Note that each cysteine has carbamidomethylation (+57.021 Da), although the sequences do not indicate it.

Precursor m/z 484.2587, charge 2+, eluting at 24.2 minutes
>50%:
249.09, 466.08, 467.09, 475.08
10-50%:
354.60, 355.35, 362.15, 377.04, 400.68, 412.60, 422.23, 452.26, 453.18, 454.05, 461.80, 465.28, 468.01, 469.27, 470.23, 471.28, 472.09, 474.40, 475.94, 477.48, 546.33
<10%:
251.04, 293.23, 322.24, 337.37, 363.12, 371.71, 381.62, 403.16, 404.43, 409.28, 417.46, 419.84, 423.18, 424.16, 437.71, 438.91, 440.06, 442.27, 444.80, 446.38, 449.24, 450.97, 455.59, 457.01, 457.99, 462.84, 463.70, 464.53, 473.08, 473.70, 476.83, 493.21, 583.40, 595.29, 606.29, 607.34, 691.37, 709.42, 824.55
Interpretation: (ac)-TDYAISKK - firm, 99%
Formula: C43H70N10O15
Theoretical neutral mass: 966.5022 Da
Precursor error: +0.7 ppm
Share of listed intensity explained: 14%
Cleavages seen: 5 of 7
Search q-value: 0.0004
Protein: Flagellar protein FliL (fliL, P0ABY0)
Neutral mass: 966.503 Da
Residues the ladder does not order: S6-K8
Explained peaks: 362.15: y3, 363.12: y3 isotope, 412.60: y7^2, 422.23: b3, 423.18: b3 isotope, 493.21: b4, 546.33: y5, 606.29: b5, 691.37: y6-18, 709.42: y6, 824.55: y7

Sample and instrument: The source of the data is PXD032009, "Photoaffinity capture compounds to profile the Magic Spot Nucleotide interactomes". Species in the dataset: Escherichia coli and Salmonella enterica subsp. enterica serovar Typhimurium. Proteins were digested with trypsin. Low-resolution MS/MS; allow 0.5 m/z on fragment masses.